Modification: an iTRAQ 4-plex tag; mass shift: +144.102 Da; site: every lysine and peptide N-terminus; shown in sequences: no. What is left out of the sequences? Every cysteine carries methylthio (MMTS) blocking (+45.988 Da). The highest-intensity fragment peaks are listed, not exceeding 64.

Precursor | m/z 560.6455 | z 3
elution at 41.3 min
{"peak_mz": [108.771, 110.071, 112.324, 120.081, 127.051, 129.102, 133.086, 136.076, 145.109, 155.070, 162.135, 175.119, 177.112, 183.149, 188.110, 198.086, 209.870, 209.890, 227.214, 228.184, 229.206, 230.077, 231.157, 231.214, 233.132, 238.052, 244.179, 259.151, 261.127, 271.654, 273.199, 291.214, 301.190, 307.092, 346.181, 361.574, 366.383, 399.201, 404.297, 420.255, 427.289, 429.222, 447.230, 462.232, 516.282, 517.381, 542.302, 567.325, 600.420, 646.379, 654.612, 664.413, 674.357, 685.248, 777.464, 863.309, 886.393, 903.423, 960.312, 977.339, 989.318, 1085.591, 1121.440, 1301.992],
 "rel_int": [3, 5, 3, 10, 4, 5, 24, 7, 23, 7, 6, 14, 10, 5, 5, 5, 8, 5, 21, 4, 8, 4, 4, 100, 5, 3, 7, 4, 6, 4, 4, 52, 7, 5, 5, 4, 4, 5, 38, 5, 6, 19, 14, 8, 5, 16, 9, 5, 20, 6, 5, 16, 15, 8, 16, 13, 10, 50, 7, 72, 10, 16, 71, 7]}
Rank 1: SNTLNNDIM[Oxidation]LIK - 99%
PTMs: oxidation on M9 | Chemical formula: C66[13C]6H126N18[15N]2O23S | Share of listed intensity explained: 33% | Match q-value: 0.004 | Source protein: Serine protease 1 (PRSS1, P00760) | Protein positions: 101-112 | Observed mass: 1678.915 Da | Cleavage: one end was not made by the enzyme
Fragment ions:
145.109 cleaved tag
291.214 y1
346.181 b2
404.297 y2
429.222 b3-H2O
447.230 b3
517.381 y3
542.302 b4-H2O
600.420 y4-CH4SO
664.413 y4
674.357 b5
886.393 b7-NH3
903.423 b7

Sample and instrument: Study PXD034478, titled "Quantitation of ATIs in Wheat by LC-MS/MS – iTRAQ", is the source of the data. Species in the dataset: Triticum aestivum and Triticum turgidum subsp. durum. The sample: material: wholemeal flour (grain); extract: total extractable protein (50% 1-propanol, Tris-HCl, DTT), tryptic peptides; itraq mix: control cultivar (114, 116) and ATI-silenced line (115, 117). Digested with trypsin. Mass spectrometer used: Q Exactive HF.